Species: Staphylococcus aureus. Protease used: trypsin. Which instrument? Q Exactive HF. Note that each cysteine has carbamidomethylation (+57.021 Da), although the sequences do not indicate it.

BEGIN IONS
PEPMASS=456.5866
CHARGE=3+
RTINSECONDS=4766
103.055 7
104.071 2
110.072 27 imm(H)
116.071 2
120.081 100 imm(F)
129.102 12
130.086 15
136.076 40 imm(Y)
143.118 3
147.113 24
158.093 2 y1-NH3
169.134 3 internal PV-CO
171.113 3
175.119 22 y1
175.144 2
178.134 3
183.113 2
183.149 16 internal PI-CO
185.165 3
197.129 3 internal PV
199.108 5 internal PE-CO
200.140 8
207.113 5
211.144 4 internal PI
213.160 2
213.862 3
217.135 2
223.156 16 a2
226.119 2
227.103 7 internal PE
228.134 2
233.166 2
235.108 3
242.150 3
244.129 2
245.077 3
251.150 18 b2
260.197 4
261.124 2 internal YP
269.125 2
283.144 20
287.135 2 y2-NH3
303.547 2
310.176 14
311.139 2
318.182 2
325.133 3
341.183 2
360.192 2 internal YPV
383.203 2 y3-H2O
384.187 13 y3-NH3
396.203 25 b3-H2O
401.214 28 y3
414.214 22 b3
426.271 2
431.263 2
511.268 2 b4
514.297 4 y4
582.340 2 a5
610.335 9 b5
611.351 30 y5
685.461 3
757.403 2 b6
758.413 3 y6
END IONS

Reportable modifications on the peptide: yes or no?
No, there is none to report.

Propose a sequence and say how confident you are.
HIYPVFPIPER
Certainty: 0.99

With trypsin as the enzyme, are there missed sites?
No.

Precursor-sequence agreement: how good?
The calculated m/z comes out at 456.5872, for an error of -1.3 ppm.

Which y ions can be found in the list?
y1, y3, y4, y5 and y6.

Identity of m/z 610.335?
That's b5 at m/z 610.335, in other words the first 5 residues (HIYPV), charge 1+.